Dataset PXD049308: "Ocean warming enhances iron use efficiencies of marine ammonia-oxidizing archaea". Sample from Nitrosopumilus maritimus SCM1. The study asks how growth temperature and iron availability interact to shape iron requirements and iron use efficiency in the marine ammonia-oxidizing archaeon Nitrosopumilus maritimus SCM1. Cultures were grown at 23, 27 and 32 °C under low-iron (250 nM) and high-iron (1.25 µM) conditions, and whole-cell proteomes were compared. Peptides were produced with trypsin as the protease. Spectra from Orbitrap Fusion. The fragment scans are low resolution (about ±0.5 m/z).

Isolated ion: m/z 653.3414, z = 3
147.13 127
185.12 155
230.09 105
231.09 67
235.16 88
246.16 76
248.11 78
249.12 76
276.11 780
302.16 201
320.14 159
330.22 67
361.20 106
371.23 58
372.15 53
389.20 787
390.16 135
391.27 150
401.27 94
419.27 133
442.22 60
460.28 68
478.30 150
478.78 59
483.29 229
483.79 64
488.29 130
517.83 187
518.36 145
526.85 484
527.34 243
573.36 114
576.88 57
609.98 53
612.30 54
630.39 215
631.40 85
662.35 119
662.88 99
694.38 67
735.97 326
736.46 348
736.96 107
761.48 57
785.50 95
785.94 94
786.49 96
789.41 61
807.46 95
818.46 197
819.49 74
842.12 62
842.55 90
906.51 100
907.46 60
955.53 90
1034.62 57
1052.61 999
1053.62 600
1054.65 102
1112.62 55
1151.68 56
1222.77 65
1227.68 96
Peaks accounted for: 147.13 (y1); 246.16 (y2); 248.11 (a2); 276.11 (b2); 361.20 (a3); 371.23 (b3-H2O); 389.20 (b3); 390.16 (b3 13C); 460.28 (a4); 478.30 (y9²⁺); 488.29 (b4 or y4); 517.83 (y10-H2O²⁺); 526.85 (y10²⁺); 662.35 (y13²⁺); 735.97 (y14²⁺ or b14²⁺); 761.48 (y7); 785.50 (y15²⁺); 789.41 (b7-H2O); 807.46 (b7); 818.46 (y8); 819.49 (y8 13C); 842.12 (y16²⁺); 906.51 (b8 or b17²⁺); 955.53 (y9); 1034.62 (y10-H2O); 1052.61 (y10); 1053.62 (y10 13C); 1151.68 (y11); 1222.77 (y12)
First choice: C(cam)DLVFTAVPHGTATEIVK
Conf.: near certain, 99%
Precursor error: +2.3 ppm
Bonds covered: 11 of 17
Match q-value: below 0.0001
Residues the ladder does not order: C1-D2, V4-F5, T12-I16